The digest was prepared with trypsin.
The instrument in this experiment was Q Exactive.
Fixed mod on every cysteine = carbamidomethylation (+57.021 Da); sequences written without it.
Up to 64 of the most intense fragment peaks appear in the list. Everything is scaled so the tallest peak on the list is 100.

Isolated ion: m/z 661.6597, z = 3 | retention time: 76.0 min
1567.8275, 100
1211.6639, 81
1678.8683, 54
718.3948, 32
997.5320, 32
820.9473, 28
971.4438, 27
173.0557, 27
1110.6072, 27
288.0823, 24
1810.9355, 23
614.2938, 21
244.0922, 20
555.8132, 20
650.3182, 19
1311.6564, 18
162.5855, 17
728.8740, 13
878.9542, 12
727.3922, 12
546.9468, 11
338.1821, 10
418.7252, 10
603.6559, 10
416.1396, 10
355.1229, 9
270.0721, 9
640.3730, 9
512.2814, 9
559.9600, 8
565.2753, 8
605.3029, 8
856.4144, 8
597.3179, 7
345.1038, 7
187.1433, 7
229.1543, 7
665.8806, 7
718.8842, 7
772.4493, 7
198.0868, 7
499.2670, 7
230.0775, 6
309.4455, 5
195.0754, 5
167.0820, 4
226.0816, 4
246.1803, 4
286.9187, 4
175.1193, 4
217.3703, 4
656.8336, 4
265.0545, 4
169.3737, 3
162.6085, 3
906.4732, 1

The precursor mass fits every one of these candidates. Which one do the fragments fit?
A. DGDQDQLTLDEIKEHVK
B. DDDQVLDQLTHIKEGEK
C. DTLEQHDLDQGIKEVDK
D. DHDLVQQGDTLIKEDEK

DGDQDQLTLDEIKEHVK, choice A.

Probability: 0.99
Ion assignments:
mz,ion
173.0557,b(2)
229.1543,y(2)-NH3
244.0922,int(DQ)
246.1803,y(2)
270.0721,b(3)-H2O
288.0823,b(3)
416.1396,b(4)
499.2670,y(8)^2
512.2814,y(4)
555.8132,y(9)^2
597.3179,y(10)-H2O^2
640.3730,y(5)
718.3948,y(12)-NH3^2
997.5320,y(8)
1110.6072,y(9)
1211.6639,y(10)
1567.8275,y(13)
1678.8683,y(14)-NH3
1810.9355,y(15)